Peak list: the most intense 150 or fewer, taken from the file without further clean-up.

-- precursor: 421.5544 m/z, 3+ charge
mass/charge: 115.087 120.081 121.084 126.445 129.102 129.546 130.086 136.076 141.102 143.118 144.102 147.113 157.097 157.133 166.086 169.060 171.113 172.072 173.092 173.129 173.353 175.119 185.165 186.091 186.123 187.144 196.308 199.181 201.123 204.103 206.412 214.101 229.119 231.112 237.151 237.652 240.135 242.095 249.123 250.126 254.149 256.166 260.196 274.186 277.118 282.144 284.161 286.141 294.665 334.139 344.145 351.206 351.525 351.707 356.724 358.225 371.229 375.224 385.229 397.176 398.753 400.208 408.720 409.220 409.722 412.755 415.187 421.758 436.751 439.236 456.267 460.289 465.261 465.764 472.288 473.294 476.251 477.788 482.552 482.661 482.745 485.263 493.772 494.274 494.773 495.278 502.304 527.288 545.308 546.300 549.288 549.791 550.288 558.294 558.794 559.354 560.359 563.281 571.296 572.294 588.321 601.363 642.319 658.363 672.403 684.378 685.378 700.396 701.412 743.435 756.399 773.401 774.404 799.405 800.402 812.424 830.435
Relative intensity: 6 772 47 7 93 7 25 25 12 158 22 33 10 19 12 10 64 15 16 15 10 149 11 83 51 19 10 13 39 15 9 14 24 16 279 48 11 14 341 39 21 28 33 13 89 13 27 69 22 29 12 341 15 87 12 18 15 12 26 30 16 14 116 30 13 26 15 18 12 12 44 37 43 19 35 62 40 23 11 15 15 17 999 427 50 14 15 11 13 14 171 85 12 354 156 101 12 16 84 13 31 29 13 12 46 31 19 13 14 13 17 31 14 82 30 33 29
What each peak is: y_1 175.119 | y_4 473.294 | y_4++ 237.151 | y_5 588.321 | y_5++ 294.665 | y_6++ 351.206 | y_7++ 408.720 | y_8++ 465.261 | y_9++ 493.772 | y_10++ 558.294 | b_2 277.118 | b_3 334.139 | y_3-NH3 385.229 | y_4-NH3 456.267 | y_5-NH3 571.296 | y_6-NH3 684.378 | y_7-NH3 799.405 | y_7-NH3++ 400.208 | y_9-NH3++ 485.263 | y_10-H2O++ 549.288 | a_2 249.123 | int. GI-CO 143.118 | int. GI 171.113 | int. ID-CO 201.123 | int. ID 229.119 | int. GID 286.141 | int. DLD 344.145 | imm(F) 120.081 | imm(F) iso1 121.084 | y_4++ iso1 237.652 | a_2 iso1 250.126 | y_6++ iso1 351.707 | y_7++ iso1 409.220 | y_7++ iso2 409.722 | y_8++ iso1 465.764 | y_9++ iso1 494.274 | y_9++ iso2 494.773 | y_9++ iso3 495.278 | y_10-H2O++ iso1 549.791 | y_10-H2O++ iso2 550.288 | y_10++ iso1 558.794 | y_5-NH3 iso1 572.294 | y_6-NH3 iso1 685.378 | y_7-NH3 iso1 800.402
Proposed sequence: FEGIDLDAARR (very strong, 99%)
Mods: none
Chemical formula: C54H87N17O18
Precursor mass error: -0.1 ppm
Matched intensity: 78%
Bond coverage: 8 of 10
Protein match: Serine--tRNA ligase (serS, A0ABV1DE01)
Position in protein: 151-161
Species: Enterocloster hominis
Neutral mass: 1261.641 Da
Residues the ladder does not order: A8-R10

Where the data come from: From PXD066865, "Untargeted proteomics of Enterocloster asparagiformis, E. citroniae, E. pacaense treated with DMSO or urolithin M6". Sample details: material: cell lysate; treatment: vehicle (DMSO); time: 4 h. Peptides were generated by digestion with trypsin. Acquisition instrument: Orbitrap Fusion.